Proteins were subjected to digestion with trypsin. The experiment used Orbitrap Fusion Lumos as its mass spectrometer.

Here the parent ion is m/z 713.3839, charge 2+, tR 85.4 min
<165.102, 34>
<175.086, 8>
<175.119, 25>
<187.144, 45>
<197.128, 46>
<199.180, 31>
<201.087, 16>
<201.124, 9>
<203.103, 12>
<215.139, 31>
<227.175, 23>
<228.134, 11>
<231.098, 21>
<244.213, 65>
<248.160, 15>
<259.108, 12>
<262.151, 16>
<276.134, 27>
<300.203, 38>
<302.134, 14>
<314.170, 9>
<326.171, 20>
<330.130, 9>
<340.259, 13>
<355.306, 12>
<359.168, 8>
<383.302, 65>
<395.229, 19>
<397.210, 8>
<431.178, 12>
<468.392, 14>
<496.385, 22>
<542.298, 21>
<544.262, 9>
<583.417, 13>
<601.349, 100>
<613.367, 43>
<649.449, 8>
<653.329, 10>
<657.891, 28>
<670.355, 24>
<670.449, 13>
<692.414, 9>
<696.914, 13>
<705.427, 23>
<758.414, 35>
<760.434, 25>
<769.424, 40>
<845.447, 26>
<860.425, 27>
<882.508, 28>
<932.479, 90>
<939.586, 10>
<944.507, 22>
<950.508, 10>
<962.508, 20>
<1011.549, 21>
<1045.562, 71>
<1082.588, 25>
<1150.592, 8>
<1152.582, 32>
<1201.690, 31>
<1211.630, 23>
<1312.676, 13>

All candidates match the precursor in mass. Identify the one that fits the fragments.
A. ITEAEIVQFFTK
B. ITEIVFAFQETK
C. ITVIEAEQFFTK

Answer: A
b and y ion matches: 12 for A, 5 for B and 7 for C.

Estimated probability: 99%
What each peak is: 187.144 -> a2 | 197.128 -> b2-H2O | 215.139 -> b2 | 248.160 -> y2 | 302.134 -> internal-TEA | 314.170 -> internal-AEI | 326.171 -> b3-H2O | 330.130 -> internal-EAE | 395.229 -> y3 | 397.210 -> b4-H2O | 431.178 -> internal-TEAE | 542.298 -> y4 | 544.262 -> b5 | 653.329 -> y5-NH3 | 670.355 -> y5 | 769.424 -> y6 | 882.508 -> y7 | 1011.549 -> y8 | 1082.588 -> y9 | 1211.630 -> y10 | 1312.676 -> y11